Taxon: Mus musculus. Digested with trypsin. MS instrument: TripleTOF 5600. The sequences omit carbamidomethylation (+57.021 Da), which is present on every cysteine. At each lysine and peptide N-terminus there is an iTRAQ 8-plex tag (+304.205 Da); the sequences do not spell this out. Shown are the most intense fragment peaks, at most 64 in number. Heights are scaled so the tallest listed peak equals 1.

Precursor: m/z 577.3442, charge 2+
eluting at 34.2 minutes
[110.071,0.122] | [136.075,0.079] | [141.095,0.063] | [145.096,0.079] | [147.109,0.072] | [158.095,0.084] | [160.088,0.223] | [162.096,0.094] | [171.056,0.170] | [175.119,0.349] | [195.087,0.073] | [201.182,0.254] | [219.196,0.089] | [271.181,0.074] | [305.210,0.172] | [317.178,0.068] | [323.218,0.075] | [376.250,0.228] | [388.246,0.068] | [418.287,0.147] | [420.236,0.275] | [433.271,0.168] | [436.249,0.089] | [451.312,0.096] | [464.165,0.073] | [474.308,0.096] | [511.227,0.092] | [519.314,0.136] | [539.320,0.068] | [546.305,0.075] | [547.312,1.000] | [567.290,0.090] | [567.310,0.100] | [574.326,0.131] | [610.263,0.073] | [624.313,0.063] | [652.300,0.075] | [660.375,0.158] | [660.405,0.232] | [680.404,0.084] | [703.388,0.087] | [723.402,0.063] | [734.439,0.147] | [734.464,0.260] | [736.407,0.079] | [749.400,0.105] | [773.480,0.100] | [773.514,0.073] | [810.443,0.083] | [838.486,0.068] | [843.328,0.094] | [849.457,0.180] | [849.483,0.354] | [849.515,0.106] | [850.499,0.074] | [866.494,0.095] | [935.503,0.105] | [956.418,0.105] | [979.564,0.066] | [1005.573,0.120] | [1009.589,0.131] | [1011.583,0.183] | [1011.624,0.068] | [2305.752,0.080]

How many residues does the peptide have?
It contains 7 residues.

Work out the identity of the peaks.
y1 175.119, y4 474.308, y6 734.464, b1 420.236, b2 567.310, b3 680.404, b5 866.494, b6 979.564, y1-NH3 158.095, y2-NH3 271.181, b4-H2O 749.400, a2 539.320

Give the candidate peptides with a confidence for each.
DFISVLR
How sure: probable, 95%
Alternatives: -

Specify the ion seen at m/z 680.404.
m/z 680.404 corresponds to b3, i.e. the first 3 residues (DFI), charge 1+.